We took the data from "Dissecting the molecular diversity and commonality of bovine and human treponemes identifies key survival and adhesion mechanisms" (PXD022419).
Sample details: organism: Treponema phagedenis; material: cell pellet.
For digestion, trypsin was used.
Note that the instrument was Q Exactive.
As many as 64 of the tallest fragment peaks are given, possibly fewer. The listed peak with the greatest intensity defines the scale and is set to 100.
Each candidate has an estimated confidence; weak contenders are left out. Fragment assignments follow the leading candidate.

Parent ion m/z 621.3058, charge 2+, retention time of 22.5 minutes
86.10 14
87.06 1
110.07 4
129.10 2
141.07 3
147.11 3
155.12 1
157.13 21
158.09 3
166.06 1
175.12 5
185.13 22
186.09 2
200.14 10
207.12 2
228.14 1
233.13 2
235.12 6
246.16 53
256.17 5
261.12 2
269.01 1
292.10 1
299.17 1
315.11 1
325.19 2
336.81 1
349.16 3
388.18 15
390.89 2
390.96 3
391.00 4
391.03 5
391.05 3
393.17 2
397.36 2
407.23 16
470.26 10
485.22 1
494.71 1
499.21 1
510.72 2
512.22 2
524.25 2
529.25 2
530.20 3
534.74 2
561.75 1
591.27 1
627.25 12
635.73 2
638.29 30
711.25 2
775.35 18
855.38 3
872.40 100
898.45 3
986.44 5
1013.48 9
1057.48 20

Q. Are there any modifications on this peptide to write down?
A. No, there is none to report.

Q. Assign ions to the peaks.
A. 175.12 is y1+ +R, 246.16 is y2+ +A, 524.25 is y4+ +YD, 638.29 is y5+ +N, 775.35 is y6+ +H, 388.18 is y6++, 872.40 is y7+ +P, 986.44 is y8+ +N, 1057.48 is y9+ +A, 529.25 is y9++, 185.13 is b2+ +AL, 256.17 is b3+ +A, 158.09 is y1-NH3+, 855.38 is y7-NH3+, 485.22 is y8-NH3++, 157.13 is a2+, 186.09 is int(AN), 207.12 is int(PH-CO), 235.12 is int(PH), 299.17 is int(LAN), 349.16 is int(NPH), 530.20 is int(HNYD), 627.25 is int(PHNYD), 86.10 is imm L/I, 87.06 is imm N, 110.07 is imm H

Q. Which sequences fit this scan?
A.
1) ALANPHNYDAR (confidence 0.99)

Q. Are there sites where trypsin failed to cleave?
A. No.

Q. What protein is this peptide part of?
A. Iron-containing alcohol dehydrogenase (bdhA, A0A0B7GZQ6, Treponema phagedenis), residues 231 to 241.